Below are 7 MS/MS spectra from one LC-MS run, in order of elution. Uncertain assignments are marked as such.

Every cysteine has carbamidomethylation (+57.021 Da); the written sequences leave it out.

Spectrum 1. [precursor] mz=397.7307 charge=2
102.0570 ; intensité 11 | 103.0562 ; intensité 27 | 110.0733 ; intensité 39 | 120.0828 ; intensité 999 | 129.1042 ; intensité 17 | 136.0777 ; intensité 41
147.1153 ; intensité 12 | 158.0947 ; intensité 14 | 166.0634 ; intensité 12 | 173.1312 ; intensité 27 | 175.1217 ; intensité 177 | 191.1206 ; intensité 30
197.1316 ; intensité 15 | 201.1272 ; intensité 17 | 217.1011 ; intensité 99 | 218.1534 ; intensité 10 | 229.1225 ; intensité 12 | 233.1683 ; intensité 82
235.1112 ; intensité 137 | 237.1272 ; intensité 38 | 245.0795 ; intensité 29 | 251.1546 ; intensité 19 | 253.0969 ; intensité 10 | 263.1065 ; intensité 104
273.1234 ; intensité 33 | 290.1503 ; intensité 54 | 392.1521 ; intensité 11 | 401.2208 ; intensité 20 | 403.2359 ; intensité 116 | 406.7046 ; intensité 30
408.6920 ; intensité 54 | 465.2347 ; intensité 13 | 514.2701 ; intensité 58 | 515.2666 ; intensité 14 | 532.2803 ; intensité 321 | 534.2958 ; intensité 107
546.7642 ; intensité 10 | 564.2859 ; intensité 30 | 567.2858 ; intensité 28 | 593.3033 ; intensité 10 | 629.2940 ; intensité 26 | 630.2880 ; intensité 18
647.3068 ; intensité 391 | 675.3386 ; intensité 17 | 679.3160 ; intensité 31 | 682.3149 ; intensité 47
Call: FLGTSAAK
Probability: 90%
Mods: none | Order not shown by the fragments: F1-L2, G3-A6
Ion assignments: 147.1153 (y1); 218.1534 (y2); 534.2958 (y6); 201.1272 (y2-NH3); 401.2208 (b4-H2O); 233.1683 (a2); 120.0828 (imm F)

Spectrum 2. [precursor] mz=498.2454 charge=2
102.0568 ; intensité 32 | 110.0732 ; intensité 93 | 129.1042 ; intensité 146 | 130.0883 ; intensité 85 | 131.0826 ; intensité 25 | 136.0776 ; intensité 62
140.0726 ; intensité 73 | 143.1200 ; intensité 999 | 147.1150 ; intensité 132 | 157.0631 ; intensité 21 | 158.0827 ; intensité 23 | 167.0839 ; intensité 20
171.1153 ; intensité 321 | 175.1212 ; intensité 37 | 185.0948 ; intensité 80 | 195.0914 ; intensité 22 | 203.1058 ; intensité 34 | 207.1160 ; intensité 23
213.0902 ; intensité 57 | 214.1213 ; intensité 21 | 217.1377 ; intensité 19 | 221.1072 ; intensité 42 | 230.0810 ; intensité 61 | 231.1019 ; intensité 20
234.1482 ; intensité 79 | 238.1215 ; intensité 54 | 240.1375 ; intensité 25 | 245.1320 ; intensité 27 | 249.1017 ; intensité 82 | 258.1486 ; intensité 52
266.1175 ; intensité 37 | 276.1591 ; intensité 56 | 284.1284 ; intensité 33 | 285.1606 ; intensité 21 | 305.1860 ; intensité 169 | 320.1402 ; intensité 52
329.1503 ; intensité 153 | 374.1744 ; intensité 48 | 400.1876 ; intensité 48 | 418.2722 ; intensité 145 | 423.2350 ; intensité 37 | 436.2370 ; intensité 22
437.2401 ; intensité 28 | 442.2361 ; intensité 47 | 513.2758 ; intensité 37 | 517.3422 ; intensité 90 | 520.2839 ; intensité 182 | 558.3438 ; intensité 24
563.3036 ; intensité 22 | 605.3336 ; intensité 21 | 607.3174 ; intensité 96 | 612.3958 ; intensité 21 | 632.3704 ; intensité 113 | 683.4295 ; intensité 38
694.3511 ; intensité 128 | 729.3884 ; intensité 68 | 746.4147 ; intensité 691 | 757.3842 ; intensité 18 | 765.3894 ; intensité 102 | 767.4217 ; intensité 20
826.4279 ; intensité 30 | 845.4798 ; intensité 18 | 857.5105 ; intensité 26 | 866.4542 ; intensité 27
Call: ETASSPFEK
Probability: 99%
Mods: none | Order not shown by the fragments: E1-T2, P6-F7
Ion assignments: 147.1150 (y1); 276.1591 (y2); 520.2839 (y4); 607.3174 (y5); 694.3511 (y6); 765.3894 (y7); 231.1019 (b2); 129.1042 (y1-H2O); 130.0883 (y1-NH3); 258.1486 (y2-H2O); 213.0902 (b2-H2O); 284.1284 (b3-H2O); 102.0568 (a1); 203.1058 (a2)

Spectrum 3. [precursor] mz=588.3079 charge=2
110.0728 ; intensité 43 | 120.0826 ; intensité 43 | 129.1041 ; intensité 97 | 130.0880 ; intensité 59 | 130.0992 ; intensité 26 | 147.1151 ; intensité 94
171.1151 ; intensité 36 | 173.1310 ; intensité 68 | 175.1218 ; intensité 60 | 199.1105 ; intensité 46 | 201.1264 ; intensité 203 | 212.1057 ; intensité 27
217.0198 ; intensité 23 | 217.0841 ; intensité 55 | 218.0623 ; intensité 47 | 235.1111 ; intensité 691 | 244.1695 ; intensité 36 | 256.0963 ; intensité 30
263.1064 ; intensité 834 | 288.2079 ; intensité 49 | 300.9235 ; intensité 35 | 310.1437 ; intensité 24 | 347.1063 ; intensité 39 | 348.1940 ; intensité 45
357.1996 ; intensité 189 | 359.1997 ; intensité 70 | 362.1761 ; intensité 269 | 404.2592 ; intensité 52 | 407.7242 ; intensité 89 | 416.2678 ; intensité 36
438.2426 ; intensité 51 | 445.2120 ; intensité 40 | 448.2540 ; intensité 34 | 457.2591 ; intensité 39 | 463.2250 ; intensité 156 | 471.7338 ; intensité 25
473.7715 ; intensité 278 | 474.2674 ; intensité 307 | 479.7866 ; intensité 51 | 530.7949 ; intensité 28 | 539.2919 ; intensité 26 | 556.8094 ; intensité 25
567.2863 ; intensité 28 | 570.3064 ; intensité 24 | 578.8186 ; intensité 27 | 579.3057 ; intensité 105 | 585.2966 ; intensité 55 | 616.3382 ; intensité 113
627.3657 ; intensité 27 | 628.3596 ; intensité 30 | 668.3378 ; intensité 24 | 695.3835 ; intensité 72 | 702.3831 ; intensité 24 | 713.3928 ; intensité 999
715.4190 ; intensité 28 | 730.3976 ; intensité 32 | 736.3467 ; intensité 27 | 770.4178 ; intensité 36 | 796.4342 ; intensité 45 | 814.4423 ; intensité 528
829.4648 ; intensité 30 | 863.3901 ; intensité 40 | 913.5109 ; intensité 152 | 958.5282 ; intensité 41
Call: DFVTPPDKEK
Probability: 99%
Mods: none | Order not shown by the fragments: P6-D7, K8-E9
Ion assignments: 147.1151 (y1); 404.2592 (y3); 616.3382 (y5); 713.3928 (y6); 357.1996 (y6²⁺); 814.4423 (y7); 407.7242 (y7²⁺); 913.5109 (y8); 457.2591 (y8²⁺); 530.7949 (y9²⁺); 263.1064 (b2); 362.1761 (b3); 463.2250 (b4); 129.1041 (y1-H2O); 130.0880 (y1-NH3); 695.3835 (y6-H2O); 348.1940 (y6-H2O²⁺); 796.4342 (y7-H2O); 448.2540 (y8-H2O²⁺); 445.2120 (b4-H2O); 235.1111 (a2); 579.3057 (precursor-H2O²⁺); 171.1151 (int(TP-CO)); 173.1310 (int(VT-CO)); 199.1105 (int(TP)); 201.1264 (int(VT)); 310.1437 (int(PPD)); 438.2426 (int(PPDK)); 567.2863 (int(PPDKE)); 120.0826 (imm F)

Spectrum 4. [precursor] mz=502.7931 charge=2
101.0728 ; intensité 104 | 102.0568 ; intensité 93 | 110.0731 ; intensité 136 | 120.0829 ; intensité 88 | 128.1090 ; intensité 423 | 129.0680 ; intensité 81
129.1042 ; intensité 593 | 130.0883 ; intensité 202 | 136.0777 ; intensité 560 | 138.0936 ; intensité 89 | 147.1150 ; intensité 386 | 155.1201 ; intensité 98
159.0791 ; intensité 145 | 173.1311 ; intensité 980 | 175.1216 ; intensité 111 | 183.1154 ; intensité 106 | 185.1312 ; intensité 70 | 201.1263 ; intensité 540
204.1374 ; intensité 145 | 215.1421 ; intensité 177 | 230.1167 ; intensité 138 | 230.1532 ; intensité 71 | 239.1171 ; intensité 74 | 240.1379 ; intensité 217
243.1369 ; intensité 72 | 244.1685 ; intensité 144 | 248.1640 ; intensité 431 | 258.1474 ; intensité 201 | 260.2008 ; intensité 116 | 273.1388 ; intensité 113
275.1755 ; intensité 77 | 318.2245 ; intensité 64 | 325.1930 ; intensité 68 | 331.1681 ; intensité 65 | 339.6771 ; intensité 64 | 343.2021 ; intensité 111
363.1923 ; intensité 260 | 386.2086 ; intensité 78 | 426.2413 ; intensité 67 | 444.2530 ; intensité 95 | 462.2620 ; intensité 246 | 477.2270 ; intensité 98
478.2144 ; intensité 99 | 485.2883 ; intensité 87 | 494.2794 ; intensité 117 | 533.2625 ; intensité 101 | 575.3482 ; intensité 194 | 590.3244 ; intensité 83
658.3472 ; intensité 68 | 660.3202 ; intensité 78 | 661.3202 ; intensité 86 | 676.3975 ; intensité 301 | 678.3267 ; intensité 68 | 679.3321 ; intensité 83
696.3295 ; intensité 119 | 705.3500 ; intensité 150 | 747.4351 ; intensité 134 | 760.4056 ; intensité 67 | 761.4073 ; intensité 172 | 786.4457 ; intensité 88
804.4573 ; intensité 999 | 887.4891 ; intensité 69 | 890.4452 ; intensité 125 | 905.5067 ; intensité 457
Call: VTGATLVDTK
Probability: 99%
Mods: none | Order not shown by the fragments: none
Ion assignments: 147.1150 (y1); 248.1640 (y2); 363.1923 (y3); 462.2620 (y4); 575.3482 (y5); 676.3975 (y6); 747.4351 (y7); 804.4573 (y8); 905.5067 (y9); 201.1263 (b2); 258.1474 (b3); 129.1042 (y1-H2O); 130.0883 (y1-NH3); 444.2530 (y4-H2O); 786.4457 (y8-H2O); 887.4891 (y9-H2O); 183.1154 (b2-H2O); 240.1379 (b3-H2O); 173.1311 (a2); 230.1532 (a3); 494.2794 (precursor-NH3²⁺); 101.0728 (int(GA-CO)); 129.0680 (int(GA)); 159.0791 (int(TG)); 215.1421 (int(TL)); 230.1167 (int(TGA)); 331.1681 (int(TGAT)); 343.2021 (int(GATL))

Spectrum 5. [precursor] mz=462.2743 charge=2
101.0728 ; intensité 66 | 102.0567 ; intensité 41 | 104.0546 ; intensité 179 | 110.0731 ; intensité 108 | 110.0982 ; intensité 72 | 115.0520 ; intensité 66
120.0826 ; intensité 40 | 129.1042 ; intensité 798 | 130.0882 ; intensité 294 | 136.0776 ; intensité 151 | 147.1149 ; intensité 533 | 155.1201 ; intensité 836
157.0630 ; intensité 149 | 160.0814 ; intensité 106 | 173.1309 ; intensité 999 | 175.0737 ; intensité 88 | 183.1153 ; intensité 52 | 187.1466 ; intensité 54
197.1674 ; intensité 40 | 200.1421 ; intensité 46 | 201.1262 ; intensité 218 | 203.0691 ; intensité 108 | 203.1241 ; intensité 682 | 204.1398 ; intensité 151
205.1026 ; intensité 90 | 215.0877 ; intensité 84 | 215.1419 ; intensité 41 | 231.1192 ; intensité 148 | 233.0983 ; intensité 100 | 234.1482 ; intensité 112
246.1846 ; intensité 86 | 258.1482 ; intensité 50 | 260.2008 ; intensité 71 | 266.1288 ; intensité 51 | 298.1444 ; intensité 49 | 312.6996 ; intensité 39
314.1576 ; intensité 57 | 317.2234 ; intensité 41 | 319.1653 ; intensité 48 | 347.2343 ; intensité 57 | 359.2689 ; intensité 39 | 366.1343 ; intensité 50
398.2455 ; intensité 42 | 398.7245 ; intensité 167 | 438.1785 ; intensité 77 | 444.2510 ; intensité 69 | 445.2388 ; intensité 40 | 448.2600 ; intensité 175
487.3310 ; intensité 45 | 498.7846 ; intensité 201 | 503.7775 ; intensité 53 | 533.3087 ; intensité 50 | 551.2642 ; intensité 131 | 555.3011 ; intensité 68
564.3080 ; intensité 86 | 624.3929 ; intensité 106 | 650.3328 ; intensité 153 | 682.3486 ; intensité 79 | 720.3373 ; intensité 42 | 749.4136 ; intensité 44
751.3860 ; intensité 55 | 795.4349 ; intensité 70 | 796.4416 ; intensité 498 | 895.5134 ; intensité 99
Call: KLSDYIGK
Probability: 80%
Other contenders: KLSDYLGK (prob. 5%)
Ion assignments for the first candidate: 147.1149 (y1); 204.1398 (y2); 317.2234 (y3); 682.3486 (y6); 795.4349 (y7); 444.2510 (b4); 129.1042 (y1-H2O); 130.0882 (y1-NH3); 136.0776 (imm Y)

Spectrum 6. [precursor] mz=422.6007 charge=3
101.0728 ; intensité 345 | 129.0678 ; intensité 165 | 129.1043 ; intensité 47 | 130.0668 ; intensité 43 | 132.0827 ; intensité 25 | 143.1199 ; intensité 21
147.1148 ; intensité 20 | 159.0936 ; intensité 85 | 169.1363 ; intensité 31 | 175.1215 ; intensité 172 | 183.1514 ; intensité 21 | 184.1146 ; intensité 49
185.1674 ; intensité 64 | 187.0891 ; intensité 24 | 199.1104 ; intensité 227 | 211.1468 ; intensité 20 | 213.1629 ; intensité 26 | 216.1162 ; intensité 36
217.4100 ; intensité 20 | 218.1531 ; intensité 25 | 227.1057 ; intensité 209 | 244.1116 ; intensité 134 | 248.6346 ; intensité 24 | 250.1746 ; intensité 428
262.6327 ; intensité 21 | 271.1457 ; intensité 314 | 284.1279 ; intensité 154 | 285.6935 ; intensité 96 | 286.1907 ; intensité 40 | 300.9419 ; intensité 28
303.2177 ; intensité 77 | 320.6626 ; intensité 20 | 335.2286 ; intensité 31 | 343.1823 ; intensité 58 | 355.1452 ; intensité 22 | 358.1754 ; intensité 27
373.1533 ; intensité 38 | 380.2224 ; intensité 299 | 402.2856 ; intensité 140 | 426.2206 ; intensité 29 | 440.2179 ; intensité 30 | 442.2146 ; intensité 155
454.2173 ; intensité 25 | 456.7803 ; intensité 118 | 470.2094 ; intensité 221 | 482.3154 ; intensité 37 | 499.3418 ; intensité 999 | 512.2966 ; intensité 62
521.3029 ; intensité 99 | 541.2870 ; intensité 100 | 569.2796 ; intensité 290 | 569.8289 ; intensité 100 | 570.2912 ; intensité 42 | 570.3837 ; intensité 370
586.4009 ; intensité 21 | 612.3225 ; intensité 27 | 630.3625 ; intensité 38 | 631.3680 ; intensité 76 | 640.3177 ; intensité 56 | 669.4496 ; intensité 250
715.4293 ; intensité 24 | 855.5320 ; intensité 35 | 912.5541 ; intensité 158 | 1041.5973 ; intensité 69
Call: VQPLIGGANIKR
Probability: 90%
Mods: none | Order not shown by the fragments: V1-I5, G6-I10
Ion assignments: 175.1215 (y1); 303.2177 (y2); 715.4293 (y7); 286.1907 (y2-NH3)

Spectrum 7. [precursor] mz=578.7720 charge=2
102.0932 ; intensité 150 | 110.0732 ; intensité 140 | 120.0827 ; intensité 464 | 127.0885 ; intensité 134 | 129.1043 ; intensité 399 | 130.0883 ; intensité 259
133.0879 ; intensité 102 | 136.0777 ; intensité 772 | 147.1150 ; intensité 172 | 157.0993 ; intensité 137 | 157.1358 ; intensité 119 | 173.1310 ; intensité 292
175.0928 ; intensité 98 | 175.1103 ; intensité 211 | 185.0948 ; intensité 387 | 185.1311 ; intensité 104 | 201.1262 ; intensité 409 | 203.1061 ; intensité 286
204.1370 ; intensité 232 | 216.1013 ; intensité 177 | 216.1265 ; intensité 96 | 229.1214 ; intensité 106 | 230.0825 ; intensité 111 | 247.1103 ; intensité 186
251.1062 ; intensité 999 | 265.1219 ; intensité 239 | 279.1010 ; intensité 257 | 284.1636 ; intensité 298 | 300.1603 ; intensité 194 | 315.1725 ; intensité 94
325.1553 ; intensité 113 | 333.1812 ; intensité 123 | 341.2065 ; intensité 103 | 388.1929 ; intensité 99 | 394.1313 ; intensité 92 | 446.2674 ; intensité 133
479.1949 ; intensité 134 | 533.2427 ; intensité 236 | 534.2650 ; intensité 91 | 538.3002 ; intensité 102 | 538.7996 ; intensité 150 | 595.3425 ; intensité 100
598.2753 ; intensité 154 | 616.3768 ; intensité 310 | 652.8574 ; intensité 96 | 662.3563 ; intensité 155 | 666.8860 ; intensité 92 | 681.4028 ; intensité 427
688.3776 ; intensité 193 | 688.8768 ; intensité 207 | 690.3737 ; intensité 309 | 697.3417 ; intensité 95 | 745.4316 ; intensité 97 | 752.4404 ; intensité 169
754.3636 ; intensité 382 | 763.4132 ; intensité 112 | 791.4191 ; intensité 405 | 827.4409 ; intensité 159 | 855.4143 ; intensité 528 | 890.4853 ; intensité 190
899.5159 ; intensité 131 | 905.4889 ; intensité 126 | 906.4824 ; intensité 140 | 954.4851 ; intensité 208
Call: DDYM[Oxidation]GIIEGK
Probability: 99%
Mods: oxidation on M4 | Order not shown by the fragments: D1-Y3, G5-I6
Ion assignments: 147.1150 (y1); 204.1370 (y2); 333.1812 (y3); 446.2674 (y4); 616.3768 (y6); 763.4132 (y7); 394.1313 (b3); 129.1043 (y1-H2O); 130.0883 (y1-NH3); 315.1725 (y3-H2O); 136.0777 (imm Y)

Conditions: Conditions of this sample: material: bacterial cells; medium: meat simulation medium; time: exponential growth phase. Protease for the digest: trypsin. Note that the data were acquired on Q Exactive HF-X with HCD fragmentation.